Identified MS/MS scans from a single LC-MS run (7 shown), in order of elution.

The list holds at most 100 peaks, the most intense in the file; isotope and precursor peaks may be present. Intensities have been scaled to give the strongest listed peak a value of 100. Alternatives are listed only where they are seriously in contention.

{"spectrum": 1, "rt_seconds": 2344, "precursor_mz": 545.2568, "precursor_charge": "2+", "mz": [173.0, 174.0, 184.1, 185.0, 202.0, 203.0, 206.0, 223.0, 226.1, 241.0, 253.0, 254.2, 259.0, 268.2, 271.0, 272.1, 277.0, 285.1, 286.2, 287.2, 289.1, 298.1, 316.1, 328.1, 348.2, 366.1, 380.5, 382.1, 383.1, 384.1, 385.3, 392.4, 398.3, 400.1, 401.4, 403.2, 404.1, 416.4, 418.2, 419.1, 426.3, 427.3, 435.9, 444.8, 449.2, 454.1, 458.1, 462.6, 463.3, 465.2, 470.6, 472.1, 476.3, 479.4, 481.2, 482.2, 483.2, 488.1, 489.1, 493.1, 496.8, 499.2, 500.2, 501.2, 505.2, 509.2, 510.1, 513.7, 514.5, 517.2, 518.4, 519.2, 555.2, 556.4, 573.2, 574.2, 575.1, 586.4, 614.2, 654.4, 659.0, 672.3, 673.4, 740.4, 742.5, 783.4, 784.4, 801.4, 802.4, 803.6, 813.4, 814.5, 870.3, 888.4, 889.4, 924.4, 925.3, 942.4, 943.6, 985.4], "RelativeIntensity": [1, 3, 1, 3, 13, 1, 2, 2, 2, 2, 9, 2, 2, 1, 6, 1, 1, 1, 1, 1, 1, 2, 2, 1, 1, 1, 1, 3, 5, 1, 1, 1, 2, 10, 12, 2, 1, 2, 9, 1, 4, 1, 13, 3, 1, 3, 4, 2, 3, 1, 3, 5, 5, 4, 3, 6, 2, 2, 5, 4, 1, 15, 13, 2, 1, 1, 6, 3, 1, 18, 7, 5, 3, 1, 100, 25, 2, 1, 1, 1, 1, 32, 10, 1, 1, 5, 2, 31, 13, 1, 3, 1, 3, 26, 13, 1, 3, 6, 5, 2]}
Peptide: NSSEVPKAEE - 0.99
Protein match: La protein homolog (sla1, P87058)
Protein positions: 19-28
Protein's organism: Schizosaccharomyces pombe
Peak identities:
174.0 a2
185.0 b2-NH3
202.0 b2
259.0 y2-H2O
271.0 b3-H2O
400.1 b4-H2O
401.4 y7^2+
418.2 b4
419.1 b4 13C
435.9 y8-H2O^2+
458.1 y4-H2O
476.3 y4
499.2 b5-H2O
517.2 b5
518.4 b5 13C
555.2 y5-H2O
556.4 y5-H2O 13C
573.2 y5
574.2 y5 13C
672.3 y6
673.4 y6 13C
783.4 y7-H2O
784.4 y7-H2O 13C
801.4 y7
802.4 y7 13C
813.4 b8
814.5 b8 13C
870.3 y8-H2O
888.4 y8
889.4 y8 13C
925.3 b9-NH3
942.4 b9

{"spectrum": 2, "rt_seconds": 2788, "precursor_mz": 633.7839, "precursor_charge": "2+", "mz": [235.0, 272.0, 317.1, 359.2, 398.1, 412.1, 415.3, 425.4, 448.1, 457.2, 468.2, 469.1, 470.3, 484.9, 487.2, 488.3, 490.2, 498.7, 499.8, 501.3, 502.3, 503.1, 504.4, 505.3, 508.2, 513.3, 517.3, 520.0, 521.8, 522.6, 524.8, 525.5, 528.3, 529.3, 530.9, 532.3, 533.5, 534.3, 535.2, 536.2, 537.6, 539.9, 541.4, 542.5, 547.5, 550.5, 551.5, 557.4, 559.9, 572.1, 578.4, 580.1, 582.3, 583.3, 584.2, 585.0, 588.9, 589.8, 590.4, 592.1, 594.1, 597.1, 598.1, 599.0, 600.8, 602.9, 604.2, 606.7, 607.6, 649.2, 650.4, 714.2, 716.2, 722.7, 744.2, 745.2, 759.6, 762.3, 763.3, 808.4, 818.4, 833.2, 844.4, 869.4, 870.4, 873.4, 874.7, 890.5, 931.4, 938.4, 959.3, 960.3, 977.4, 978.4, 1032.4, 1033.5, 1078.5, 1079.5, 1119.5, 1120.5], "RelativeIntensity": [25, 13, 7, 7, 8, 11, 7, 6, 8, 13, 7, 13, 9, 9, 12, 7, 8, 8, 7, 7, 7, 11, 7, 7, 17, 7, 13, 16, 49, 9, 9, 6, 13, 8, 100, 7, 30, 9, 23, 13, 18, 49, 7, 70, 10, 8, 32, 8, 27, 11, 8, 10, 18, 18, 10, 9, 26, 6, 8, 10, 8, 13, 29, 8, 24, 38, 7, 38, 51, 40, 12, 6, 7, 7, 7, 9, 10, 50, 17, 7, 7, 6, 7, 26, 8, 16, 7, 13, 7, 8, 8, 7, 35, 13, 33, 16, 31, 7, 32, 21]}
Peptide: STTSQLNHYSE - 0.99
Protein match: Oxysterol-binding protein homolog C23H4.01c (osh3, O13944)
Protein positions: 386-396
Protein's organism: Schizosaccharomyces pombe
Peak identities:
235.0 y2
272.0 b3-H2O
359.2 b4-H2O
398.1 y3
487.2 b5-H2O
535.2 y4
539.9 y9^2+
590.4 y10^2+
649.2 y5
650.4 y5 13C
745.2 y6-NH3
762.3 y6
763.3 y6 13C
869.4 b8
870.4 b8 13C
890.5 y7
977.4 y8
978.4 y8 13C
1032.4 b9
1033.5 b9 13C
1078.5 y9
1079.5 y9 13C
1119.5 b10
1120.5 b10 13C

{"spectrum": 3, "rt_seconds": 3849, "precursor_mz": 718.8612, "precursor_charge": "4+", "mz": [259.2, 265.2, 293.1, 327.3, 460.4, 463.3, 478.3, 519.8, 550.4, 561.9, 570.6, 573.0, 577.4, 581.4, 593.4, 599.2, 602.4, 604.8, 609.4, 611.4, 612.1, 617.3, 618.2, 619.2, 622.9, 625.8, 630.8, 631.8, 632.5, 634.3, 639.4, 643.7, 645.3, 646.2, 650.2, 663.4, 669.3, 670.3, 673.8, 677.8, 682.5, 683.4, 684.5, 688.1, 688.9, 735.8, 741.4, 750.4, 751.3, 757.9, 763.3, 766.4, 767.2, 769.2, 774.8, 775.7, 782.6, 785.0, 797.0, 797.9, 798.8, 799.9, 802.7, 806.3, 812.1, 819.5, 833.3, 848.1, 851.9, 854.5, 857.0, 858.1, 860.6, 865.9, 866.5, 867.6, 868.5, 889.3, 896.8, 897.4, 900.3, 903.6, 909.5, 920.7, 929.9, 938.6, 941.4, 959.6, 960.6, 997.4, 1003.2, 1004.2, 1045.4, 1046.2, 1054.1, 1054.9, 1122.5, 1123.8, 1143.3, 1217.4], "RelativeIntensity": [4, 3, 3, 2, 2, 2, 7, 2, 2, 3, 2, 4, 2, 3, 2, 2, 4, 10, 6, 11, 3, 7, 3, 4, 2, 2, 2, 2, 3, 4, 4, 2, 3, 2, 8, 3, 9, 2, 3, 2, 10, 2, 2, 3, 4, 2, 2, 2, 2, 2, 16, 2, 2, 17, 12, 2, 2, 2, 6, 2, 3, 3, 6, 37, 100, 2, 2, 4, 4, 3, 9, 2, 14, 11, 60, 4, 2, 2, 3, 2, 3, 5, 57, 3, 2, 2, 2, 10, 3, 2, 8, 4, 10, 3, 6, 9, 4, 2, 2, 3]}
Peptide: IAKKTNLVNDLDNRHC[+57.0215]LTPTQYEE - 0.99
Protein match: Hydroxymethylglutaryl-CoA synthase (hcs1, P54874)
Protein positions: 379-402
Protein's organism: Schizosaccharomyces pombe
Peak identities:
669.3 y5
670.3 y5 13C
766.4 y6
769.2 b20^3+ or b7
774.8 y12^2+
812.1 b21^3+
866.5 b22^3+ or b15^2+
909.5 b23^3+
1003.2 y16^2+
1054.1 b18^2+

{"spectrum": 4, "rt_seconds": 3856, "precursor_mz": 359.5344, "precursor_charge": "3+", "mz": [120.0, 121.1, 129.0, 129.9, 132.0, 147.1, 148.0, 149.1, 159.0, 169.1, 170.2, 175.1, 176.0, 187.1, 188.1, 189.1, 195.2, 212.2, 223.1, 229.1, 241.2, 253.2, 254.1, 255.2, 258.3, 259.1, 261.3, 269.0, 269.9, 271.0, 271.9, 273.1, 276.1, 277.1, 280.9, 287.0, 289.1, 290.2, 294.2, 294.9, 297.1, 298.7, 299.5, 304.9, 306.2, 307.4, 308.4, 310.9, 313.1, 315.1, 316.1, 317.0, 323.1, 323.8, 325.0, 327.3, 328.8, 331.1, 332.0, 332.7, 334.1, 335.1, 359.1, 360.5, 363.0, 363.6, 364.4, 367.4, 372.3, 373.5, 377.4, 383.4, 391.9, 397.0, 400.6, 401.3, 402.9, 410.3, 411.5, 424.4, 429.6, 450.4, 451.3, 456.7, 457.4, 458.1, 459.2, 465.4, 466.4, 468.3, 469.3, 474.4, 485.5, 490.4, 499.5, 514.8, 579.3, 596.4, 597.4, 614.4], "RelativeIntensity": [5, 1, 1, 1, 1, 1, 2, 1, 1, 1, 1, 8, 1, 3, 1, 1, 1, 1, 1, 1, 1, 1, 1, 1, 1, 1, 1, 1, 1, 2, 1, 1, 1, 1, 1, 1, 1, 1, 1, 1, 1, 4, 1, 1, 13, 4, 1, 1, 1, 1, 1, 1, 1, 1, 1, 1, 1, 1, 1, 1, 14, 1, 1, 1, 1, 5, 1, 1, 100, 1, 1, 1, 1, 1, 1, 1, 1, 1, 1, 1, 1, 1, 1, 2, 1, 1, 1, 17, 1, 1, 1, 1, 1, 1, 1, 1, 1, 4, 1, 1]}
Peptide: FWPRLTKE - 0.90
Protein match: Protein wos2 (wos2, Q11118)
Protein positions: 96-103
Protein's organism: Schizosaccharomyces pombe
Peak identities:
306.2 a2
334.1 b2
372.3 y6^2+
465.4 y7^2+ or b7^2+

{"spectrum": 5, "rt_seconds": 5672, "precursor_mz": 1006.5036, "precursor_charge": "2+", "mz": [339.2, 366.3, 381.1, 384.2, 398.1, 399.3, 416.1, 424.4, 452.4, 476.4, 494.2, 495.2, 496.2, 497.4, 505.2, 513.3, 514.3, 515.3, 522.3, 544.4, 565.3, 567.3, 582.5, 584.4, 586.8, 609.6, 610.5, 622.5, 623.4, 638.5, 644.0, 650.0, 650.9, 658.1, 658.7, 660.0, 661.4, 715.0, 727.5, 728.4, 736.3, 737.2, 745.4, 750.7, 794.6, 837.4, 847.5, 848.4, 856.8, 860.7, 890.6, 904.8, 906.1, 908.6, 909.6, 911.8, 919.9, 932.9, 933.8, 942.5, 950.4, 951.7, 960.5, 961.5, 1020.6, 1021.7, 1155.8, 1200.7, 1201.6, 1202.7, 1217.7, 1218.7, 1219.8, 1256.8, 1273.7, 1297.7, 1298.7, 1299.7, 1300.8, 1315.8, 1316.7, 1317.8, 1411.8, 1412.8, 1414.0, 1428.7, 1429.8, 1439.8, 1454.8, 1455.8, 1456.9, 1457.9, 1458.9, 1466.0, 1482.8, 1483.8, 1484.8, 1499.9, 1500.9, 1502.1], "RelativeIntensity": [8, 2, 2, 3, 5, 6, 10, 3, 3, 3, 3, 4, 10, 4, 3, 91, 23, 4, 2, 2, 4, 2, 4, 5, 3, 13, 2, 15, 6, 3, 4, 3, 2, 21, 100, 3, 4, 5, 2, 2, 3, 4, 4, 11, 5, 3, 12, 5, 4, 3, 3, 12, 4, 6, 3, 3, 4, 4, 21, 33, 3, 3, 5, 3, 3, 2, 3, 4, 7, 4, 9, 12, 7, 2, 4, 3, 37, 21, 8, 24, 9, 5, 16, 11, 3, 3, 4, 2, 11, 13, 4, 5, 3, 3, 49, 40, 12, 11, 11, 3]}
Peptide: [-17.0265]-QVQIWRRSYDIAPPNGE - 0.99
Protein match: Phosphoglycerate mutase (gpm1, P36623)
Protein positions: 115-131
Protein's organism: Schizosaccharomyces pombe
Peak identities:
339.2 b3
399.3 y4-NH3
416.1 y4
424.4 a4
452.4 b4
496.2 y5-NH3
513.3 y5
514.3 y5 13C
584.4 y6
638.5 b5
658.7 b10^2+
750.7 b12^2+
847.5 b14^2+
904.8 b15^2+
933.8 b7-NH3
1020.6 b8-NH3
1021.7 b8-NH3 13C
1201.6 y11-NH3
1202.7 y11-NH3 13C
1218.7 y11
1219.8 y11 13C
1297.7 b10-H2O
1298.7 b10-NH3
1299.7 b10-NH3 13C
1315.8 b10
1316.7 b10 13C
1411.8 b11-NH3
1412.8 b11-NH3 13C
1428.7 b11
1482.8 b12-NH3
1483.8 b12-NH3 13C
1499.9 b12
1500.9 b12 13C

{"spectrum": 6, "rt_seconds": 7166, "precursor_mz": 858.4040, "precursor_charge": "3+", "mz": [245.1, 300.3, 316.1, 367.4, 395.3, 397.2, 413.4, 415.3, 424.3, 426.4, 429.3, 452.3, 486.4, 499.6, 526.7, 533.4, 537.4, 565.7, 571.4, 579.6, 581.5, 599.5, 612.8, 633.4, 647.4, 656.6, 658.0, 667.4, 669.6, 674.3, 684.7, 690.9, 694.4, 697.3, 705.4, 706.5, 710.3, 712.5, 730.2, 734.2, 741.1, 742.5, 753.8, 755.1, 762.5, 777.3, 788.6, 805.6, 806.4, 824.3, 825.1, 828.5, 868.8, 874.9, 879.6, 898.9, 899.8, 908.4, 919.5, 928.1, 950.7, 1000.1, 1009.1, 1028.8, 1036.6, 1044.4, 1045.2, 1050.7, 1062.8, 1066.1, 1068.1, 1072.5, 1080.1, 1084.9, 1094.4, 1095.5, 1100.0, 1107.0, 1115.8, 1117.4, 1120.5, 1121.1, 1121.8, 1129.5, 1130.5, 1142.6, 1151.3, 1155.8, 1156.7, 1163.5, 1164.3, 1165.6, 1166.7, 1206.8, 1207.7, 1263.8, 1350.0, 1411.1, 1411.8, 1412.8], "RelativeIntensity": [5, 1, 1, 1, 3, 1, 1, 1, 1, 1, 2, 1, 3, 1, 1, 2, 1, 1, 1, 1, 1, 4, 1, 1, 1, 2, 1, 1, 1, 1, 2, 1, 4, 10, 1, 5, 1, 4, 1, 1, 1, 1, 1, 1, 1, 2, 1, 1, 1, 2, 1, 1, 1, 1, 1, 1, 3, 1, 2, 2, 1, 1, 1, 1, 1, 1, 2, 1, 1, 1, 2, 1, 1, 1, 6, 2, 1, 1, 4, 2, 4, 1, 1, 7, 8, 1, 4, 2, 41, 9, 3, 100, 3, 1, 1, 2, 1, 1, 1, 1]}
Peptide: VEMQWGHIGWSVPSAMGYAVAAPE - 0.90
Protein match: Probable pyruvate decarboxylase Pdc101 (pdc101, Q92345)
Protein positions: 414-437
Protein's organism: Schizosaccharomyces pombe
Peak identities:
245.1 y2
486.4 y5
697.3 b12-NH3^2+ or b12-H2O^2+
777.3 y8
1094.4 b20^2+
1120.5 b21-H2O^2+
1129.5 b21^2+
1163.5 y12

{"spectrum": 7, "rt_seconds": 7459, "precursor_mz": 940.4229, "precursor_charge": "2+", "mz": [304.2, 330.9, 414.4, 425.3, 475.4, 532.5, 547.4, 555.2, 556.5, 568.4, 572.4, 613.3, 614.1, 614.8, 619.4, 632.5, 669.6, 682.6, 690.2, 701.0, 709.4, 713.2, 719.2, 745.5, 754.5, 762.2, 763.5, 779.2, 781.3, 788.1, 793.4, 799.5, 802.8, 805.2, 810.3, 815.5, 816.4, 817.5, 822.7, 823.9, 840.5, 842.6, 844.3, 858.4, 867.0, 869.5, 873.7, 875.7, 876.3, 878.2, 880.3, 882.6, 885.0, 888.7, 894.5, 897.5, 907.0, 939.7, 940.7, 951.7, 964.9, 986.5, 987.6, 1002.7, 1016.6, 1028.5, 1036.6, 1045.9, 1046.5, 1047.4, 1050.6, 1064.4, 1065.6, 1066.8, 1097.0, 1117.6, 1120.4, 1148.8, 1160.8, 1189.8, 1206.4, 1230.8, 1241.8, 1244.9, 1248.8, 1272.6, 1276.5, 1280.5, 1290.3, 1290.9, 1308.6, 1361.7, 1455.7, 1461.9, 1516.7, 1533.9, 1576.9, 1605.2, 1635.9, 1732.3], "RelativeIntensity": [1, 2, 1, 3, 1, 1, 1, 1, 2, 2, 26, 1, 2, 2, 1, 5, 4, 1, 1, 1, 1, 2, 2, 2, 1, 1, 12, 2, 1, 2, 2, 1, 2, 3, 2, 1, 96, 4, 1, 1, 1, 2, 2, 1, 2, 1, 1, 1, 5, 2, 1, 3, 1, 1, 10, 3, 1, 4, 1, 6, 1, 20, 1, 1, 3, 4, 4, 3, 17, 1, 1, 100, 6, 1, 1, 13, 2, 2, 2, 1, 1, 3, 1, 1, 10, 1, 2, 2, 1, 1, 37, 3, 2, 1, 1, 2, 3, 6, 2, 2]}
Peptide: AMTDGGVMMGIPFPQAQE - 0.99
Protein match: Pyrroline-5-carboxylate reductase (pro3, Q9P7Y7)
Protein positions: 200-217
Protein's organism: Schizosaccharomyces pombe
Peak identities:
572.4 y5
632.5 b7
745.5 b8-H2O
763.5 b8
816.4 y7
817.5 y7 13C
876.3 b9-H2O
894.5 b9
951.7 b10
986.5 y9
987.6 y9 13C
1036.6 a11
1046.5 b11-H2O
1047.4 b11-H2O 13C
1064.4 b11
1065.6 b11 13C
1117.6 y10
1230.8 y11-H2O
1248.8 y11
1308.6 b13
1533.9 b15

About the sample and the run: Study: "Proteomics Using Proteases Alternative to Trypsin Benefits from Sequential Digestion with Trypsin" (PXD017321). The sample analysed here came from Schizosaccharomyces pombe OY26. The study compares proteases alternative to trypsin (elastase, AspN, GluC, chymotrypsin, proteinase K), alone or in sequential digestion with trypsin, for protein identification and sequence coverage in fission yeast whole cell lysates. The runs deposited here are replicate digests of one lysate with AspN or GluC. Sample details: strain: oy26; material: whole cell lysate; extract: in-gel digest with GluC. Proteins were proteolysed with Glu-C. Instrument: LTQ Orbitrap Elite; fragmentation: CID. Fragment m/z values are accurate only to about 0.5.